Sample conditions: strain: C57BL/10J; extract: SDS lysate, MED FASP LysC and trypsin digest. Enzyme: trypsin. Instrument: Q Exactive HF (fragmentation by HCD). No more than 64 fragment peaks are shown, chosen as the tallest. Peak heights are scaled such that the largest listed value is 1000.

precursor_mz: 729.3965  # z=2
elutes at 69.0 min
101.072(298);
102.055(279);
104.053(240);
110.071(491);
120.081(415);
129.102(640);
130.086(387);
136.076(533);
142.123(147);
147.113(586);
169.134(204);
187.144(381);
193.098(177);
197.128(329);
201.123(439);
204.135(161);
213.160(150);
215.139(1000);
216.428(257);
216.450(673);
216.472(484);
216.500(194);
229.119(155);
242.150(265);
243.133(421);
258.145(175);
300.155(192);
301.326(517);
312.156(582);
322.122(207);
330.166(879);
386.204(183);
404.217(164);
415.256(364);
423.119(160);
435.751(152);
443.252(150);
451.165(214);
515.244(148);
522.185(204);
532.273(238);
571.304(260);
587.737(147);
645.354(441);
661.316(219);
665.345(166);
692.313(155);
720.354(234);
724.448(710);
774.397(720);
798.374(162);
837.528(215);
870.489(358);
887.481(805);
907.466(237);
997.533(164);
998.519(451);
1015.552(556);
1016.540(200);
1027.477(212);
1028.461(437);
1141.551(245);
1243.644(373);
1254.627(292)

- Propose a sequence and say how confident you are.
  LTDIQIELQQEK
Posterior probability: 99%

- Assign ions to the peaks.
  y1+ = 147.11; y3+ = 404.22; y4+ = 532.27; y5+ = 645.35; y6+ = 774.40; y7+ = 887.48; y8+ = 1015.55; y10+ = 1243.64; b2+ = 215.14; b3+ = 330.17; b4+ = 443.25; b5+ = 571.30; y1-H2O+ = 129.10; y1-NH3+ = 130.09; y2-H2O+ = 258.15; y3-H2O+ = 386.20; y4-NH3+ = 515.24; y8-H2O+ = 997.53; y8-NH3+ = 998.52; b2-H2O+ = 197.13; b3-H2O+ = 312.16; a2+ = 187.14; a4+ = 415.26; int(DI-CO) = 201.12; int(DI) = 229.12; int(IQ) = 242.15; int(IE) = 243.13; imm(Q) = 101.07; imm(E) = 102.06

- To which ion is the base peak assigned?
  The annotation at m/z 215.139 is b2+, which stands for the first 2 residues (LT), charge 1+.

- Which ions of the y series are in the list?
  y1, y3, y4, y5, y6, y7, y8 and y10.

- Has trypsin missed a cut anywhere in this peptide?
  No, none.